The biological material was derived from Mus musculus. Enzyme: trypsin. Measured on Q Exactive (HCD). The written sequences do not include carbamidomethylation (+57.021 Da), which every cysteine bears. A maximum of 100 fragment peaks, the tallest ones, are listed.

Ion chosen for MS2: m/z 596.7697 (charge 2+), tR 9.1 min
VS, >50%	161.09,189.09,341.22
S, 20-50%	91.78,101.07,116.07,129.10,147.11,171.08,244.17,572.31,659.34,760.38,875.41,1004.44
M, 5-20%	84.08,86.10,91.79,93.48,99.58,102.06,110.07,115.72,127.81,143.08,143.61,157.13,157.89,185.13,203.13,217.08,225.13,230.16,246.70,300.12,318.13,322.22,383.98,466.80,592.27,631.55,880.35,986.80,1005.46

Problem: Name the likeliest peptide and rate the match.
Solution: TSEDTSSGSPPK, confident, 99%

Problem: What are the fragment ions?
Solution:
mz,ion
84.08,imm(K-NH3)
102.06,imm(E)
129.10,y1-H2O
147.11,y1
161.09,a2
171.08,b2-H2O
189.09,b2
217.08,int. SE
244.17,y2
300.12,b3-H2O
318.13,b3
341.22,y3
572.31,y6
659.34,y7
760.38,y8
875.41,y9